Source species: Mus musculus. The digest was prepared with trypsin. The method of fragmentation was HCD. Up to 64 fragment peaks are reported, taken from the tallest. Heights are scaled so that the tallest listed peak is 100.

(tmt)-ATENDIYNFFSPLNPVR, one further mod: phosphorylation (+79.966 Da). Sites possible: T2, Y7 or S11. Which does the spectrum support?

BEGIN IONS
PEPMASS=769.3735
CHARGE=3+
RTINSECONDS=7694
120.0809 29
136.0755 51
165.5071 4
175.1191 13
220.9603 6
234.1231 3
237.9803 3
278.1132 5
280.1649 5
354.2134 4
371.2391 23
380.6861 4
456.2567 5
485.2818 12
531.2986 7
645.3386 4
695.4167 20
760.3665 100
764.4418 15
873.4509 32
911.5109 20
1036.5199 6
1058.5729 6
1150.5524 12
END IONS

Judged by b7+ at 1036.5199 and b8+ at 1150.5524, the fit is to S11 and not to Y7. Modification at S11 explains b5+ at 760.3665, b6+ at 873.4509 and b8+ at 1150.5524; modification at T2 does not. So it is S11: (tmt)-ATENDIYNFFS(ph)PLNPVR.

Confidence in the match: 0.99
Fragment annotation: 120.08 -> Imm-F, 136.08 -> Imm-Y, 175.12 -> y1+, 278.11 -> int(YN), 354.21 -> y3-NH3+, 371.24 -> y3+, 456.26 -> y8-H3PO4++, 485.28 -> y4+, 531.30 -> b3+, 645.34 -> b4+, 695.42 -> y6+, 760.37 -> b5+, 764.44 -> y7-H3PO4+, 873.45 -> b6+, 911.51 -> y8-H3PO4+, 1036.52 -> b7+, 1058.57 -> y9-H3PO4+, 1150.55 -> b8+